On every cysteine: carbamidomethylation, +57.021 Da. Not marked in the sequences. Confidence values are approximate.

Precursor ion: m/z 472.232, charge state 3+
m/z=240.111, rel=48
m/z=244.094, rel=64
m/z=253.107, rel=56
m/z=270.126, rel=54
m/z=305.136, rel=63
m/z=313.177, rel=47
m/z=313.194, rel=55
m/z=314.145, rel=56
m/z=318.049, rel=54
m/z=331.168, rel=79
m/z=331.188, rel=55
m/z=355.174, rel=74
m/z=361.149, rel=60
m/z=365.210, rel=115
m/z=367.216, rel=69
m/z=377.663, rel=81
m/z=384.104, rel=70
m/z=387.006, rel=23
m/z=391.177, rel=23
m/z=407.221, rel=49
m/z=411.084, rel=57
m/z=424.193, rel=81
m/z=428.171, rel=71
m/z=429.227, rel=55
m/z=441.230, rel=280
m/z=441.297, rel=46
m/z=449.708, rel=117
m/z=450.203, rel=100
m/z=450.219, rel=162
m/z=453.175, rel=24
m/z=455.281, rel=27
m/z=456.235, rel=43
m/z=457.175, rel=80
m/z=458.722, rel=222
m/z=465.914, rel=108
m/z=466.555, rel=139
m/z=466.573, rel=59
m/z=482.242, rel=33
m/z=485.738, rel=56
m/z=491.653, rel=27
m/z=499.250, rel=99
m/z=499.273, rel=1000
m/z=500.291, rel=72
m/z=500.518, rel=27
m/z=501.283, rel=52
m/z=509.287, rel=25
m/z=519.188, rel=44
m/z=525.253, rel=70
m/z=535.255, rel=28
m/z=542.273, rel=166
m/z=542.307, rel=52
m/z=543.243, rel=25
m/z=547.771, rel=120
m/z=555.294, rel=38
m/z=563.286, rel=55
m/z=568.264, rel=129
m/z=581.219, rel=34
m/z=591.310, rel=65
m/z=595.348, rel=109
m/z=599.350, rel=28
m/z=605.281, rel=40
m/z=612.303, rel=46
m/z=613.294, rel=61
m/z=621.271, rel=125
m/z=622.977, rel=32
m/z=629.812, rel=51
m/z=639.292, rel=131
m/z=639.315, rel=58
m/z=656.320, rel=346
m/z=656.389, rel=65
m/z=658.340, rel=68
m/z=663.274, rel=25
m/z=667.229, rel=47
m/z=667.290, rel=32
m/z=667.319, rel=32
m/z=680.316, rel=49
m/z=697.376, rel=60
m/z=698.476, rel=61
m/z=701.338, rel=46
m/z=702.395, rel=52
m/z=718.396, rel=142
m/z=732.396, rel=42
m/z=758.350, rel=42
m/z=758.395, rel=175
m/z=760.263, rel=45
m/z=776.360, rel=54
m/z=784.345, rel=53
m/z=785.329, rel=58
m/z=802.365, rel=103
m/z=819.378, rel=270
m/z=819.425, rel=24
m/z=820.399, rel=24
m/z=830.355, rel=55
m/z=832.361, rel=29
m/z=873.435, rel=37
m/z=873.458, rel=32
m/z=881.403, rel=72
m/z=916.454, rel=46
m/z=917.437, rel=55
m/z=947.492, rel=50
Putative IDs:
  SRSPAPYNTHER (strong)
Chemical formula: C59H91N21O20
Theoretical neutral mass: 1413.6749 Da
Cleavages seen: 6 of 11
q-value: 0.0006
Order taken from the database: S1-S3, P4-A5, H10-R12
Assigned peaks: [(441.230, "y3"), (542.273, "y4"), (656.320, "y5"), (819.378, "y6"), (916.454, "y7"), (458.722, "y7^2"), (331.168, "b3"), (499.273, "b5"), (873.435, "b8"), (424.193, "y3-17"), (525.253, "y4-17"), (639.292, "y5-17"), (802.365, "y6-17"), (449.708, "y7-18^2"), (450.203, "y7-17^2"), (314.145, "b3-17"), (482.242, "b5-17"), (466.555, "prec-17^3")]

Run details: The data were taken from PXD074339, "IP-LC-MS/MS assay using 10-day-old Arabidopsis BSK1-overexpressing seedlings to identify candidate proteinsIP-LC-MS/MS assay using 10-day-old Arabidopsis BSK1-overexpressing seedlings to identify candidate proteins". The origin of the sample is Arabidopsis thaliana. Sample conditions: material: seedlings; time: 10 days; extract: anti-GFP immunoprecipitation. The protein sample was treated with trypsin for digestion. Peptides were fragmented with CID and the spectra were recorded on timsTOF Pro.